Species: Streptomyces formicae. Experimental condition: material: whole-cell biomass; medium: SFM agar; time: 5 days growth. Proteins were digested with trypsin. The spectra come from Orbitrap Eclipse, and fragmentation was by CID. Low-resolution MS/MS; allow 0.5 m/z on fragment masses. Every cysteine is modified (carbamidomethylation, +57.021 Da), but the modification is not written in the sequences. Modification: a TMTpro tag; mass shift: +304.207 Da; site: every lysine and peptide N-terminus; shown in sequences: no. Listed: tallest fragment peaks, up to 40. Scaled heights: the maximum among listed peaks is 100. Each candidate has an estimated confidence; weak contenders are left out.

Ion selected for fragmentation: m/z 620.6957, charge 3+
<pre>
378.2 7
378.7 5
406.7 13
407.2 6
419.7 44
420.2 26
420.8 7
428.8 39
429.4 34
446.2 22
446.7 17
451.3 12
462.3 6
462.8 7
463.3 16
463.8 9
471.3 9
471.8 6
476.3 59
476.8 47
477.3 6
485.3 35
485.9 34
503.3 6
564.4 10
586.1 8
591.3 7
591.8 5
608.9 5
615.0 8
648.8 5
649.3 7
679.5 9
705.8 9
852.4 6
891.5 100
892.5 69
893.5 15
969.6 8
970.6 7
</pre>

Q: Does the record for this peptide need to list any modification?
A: The answer is no.

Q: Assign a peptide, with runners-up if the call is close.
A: ALEHTIPDDLK (prob. 99%)

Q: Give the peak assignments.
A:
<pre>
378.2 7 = b4^2+
378.7 5 = unassigned
406.7 13 = unassigned
407.2 6 = unassigned
419.7 44 = b5-H2O^2+
420.2 26 = unassigned
420.8 7 = unassigned
428.8 39 = b5^2+
429.4 34 = unassigned
446.2 22 = y5^2+
446.7 17 = unassigned
451.3 12 = y1
462.3 6 = unassigned
462.8 7 = unassigned
463.3 16 = unassigned
463.8 9 = unassigned
471.3 9 = b2-H2O
471.8 6 = unassigned
476.3 59 = b6-H2O^2+
476.8 47 = unassigned
477.3 6 = unassigned
485.3 35 = b6^2+
485.9 34 = unassigned
503.3 6 = unassigned
564.4 10 = y2
586.1 8 = unassigned
591.3 7 = b8^2+
591.8 5 = unassigned
608.9 5 = unassigned
615.0 8 = prec-H2O^3+
648.8 5 = b9^2+
649.3 7 = unassigned
679.5 9 = y3
705.8 9 = b10^2+
852.4 6 = unassigned
891.5 100 = y5
892.5 69 = y5 isotope
893.5 15 = unassigned
969.6 8 = b6
970.6 7 = unassigned
</pre>

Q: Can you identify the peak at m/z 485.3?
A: The annotation at m/z 485.3 is b6^2+, which stands for the first 6 residues (ALEHTI), charge 2+.